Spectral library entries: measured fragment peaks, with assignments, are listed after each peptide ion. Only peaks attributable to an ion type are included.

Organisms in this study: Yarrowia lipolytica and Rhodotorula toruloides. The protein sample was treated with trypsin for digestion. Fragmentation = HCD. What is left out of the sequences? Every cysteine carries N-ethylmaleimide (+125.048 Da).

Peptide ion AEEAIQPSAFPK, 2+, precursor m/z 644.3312
129.102	22	y1-H2O+
147.112	27	y1+
157.133	17	internal AI-CO
173.091	289	a2+
183.076	22	b2-H2O+
185.128	18	internal AI
201.086	589	b2+
226.155	30	y2-H2O+
242.149	55	internal IQ
244.164	219	y2+
256.127	26	internal PSA
259.091	23	internal EE
296.159	33	internal EAI-H2O
312.117	49	b3-H2O+
313.186	33	internal AIQ
314.168	47	internal EAI
330.128	292	b3+
373.171	33	a4+
378.705	32	y7-H2O++
383.154	45	b4-H2O+
391.234	96	y3+
401.165	418	b4+
403.196	62	internal PSAF
442.229	20	internal EAIQ
443.209	24	internal EEAI
486.254	88	a5+
514.247	129	b5+
549.303	32	y5+
614.309	18	a6+
628.343	26	y6-H2O+
642.308	51	b6+
646.354	999	y6+
756.401	123	y7-H2O+
757.387	342	y7-NH3+
774.413	421	y7+
887.495	393	y8+
958.532	320	y9+
1044.492	19	b10+
1069.560	24	y10-H2O+
1087.576	320	y10+
Estimated confidence: 99%